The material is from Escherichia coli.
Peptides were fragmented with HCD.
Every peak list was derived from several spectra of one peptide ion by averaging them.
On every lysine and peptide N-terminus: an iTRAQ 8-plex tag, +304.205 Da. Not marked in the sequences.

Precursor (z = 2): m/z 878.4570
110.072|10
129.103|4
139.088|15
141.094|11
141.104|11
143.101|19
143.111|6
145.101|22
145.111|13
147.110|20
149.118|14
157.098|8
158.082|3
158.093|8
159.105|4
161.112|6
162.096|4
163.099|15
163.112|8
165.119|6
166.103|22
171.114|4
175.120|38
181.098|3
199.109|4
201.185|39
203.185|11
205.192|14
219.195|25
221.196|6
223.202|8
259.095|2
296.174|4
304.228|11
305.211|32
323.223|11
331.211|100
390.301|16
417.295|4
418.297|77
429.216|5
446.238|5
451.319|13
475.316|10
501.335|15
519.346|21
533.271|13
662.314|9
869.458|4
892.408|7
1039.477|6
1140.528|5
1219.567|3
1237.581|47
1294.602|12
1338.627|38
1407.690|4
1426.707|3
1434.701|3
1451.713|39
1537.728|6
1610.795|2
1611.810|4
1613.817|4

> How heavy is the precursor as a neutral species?
1754.899 Da, i.e. (m/z − 1.00728) × 2.

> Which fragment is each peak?
y1 +R at 175.120, y3 +GV at 331.211, y4 +D at 446.238, y5 +S at 533.271, y6 +E at 662.314, y8 +TE at 892.408, y9 +F at 1039.477, y10 +T at 1140.528, y11 +P at 1237.581, y12 +T at 1338.627, b1 +I at 418.297, b2 +T at 519.346, y1-NH3 at 158.093, y4-NH3 at 429.216, y11-H2O at 1219.567, b2-H2O at 501.335, a1 at 390.301, prec-H2O++ at 869.458, int GV-CO at 129.103, int GV at 157.098, int TP-CO at 171.114, int TP-H2O at 181.098, int TP at 199.109, int EE at 259.095, whole tag at 305.211

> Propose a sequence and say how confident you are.
ITPTFTEESDGVR, 99%